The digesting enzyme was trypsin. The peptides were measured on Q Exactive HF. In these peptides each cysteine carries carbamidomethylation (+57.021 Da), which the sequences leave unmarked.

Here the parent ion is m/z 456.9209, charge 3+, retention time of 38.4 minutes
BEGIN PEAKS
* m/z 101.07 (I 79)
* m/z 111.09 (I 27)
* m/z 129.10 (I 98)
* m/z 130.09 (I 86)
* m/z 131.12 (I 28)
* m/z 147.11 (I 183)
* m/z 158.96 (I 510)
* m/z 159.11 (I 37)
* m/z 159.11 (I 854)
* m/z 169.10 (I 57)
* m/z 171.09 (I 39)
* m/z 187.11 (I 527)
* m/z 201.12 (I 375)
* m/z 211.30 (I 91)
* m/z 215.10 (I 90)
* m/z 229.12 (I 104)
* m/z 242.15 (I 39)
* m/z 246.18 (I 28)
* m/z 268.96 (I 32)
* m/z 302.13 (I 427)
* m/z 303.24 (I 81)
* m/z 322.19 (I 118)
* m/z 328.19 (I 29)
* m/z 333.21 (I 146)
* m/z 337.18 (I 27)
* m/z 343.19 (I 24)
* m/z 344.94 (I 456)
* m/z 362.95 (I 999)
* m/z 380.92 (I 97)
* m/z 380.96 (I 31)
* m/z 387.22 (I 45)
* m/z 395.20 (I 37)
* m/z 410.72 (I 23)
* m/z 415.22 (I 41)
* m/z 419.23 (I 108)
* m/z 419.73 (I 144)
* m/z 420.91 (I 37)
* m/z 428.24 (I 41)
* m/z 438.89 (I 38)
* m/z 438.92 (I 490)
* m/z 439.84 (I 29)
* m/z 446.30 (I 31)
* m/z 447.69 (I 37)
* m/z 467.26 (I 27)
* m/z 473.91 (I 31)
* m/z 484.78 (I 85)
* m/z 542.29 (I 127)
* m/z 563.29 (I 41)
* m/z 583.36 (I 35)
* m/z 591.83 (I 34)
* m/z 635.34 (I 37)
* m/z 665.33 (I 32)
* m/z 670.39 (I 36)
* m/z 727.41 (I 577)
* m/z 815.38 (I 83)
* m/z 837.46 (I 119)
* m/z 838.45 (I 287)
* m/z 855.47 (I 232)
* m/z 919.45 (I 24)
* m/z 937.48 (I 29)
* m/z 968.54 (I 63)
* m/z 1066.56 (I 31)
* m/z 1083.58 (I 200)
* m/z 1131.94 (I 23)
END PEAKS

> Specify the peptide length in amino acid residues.
Number of residues: 13.

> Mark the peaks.
147.11 y1, 246.18 y2, 333.21 y3, 446.30 y4, 583.36 y5, 670.39 y6, 727.41 y7, 855.47 y8, 428.24 y8 2+, 484.78 y9 2+, 1083.58 y10, 542.29 y10 2+, 591.83 y11 2+, 635.34 y12 2+, 187.11 b2, 129.10 y1-H2O, 130.09 y1-NH3, 837.46 y8-H2O, 838.45 y8-NH3, 419.23 y8-H2O 2+, 419.73 y8-NH3 2+, 1066.56 y10-NH3, 169.10 b2-H2O, 159.11 a2, 201.12 int LS, 215.10 int VD, 229.12 int DI, 242.15 int IQ, 302.13 int SVD, 328.19 int VDI, 395.20 int GSHL, 415.22 int SVDI, 101.07 immonium Q

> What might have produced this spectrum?
VSVDIQGSHLSVK
Confidence: 99%

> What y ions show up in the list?
y1, y2, y3, y4, y5, y6, y7, y8, y9, y10, y11 and y12.

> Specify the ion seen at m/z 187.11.
Ion: b2. m/z: 187.11. Corresponds to the first 2 residues (VS), charge 1+.

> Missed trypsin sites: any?
No missed cleavages.

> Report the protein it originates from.
Large ribosomal subunit protein uL6 (rplF, P73306), residues 15 to 27.